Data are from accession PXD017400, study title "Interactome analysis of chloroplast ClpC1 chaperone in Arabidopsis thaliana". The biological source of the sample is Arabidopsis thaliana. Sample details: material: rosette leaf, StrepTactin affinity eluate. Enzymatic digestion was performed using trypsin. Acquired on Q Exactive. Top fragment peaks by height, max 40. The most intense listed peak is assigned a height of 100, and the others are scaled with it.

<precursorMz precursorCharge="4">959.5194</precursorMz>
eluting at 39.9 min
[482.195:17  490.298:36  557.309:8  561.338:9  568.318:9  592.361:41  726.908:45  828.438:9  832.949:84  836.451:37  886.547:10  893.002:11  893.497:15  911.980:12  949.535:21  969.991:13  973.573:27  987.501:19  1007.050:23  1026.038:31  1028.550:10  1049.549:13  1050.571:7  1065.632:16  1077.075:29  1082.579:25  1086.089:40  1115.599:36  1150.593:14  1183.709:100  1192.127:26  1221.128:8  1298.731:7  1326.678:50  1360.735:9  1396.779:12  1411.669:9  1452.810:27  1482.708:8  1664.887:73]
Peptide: IGYGGRPQSAKPVFNVILDSAPDGPDPLSEELKLVR (probable)
Formula: C172H276N46O53
Monoisotopic mass: 3834.0316 Da
Share of listed intensity explained: 82%
Bonds covered: 13 of 35
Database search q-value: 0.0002
Observed mass: 3834.048 Da
Matched peaks:
[482.195:17 [none]  490.298:36 [none]  557.309:8 [PVFNV internal]  561.338:9 [none]  568.318:9 [none]  592.361:41 [y10(2+)]  726.908:45 [y13(2+)]  828.438:9 [none]  832.949:84 [y15(2+)]  836.451:37 [b16(2+)]  886.547:10 [y7]  893.002:11 [b17(2+)]  893.497:15 [b17(2+) iso1]  911.980:12 [y17(2+)]  949.535:21 [b18(2+)]  969.991:13 [none]  973.573:27 [y8]  987.501:19 [b10]  1007.050:23 [b19(2+)]  1026.038:31 [y19(2+)]  1028.550:10 [none]  1049.549:13 [none]  1050.571:7 [b20(2+)]  1065.632:16 [none]  1077.075:29 [b21-H2O(2+)]  1082.579:25 [y20(2+)]  1086.089:40 [b21(2+)]  1115.599:36 [b11]  1150.593:14 [none]  1183.709:100 [y10]  1192.127:26 [b23(2+)]  1221.128:8 [none]  1298.731:7 [y11]  1326.678:50 [b26(2+)]  1360.735:9 [y25(2+)]  1396.779:12 [none]  1411.669:9 [none]  1452.810:27 [y13]  1482.708:8 [none]  1664.887:73 [y15]]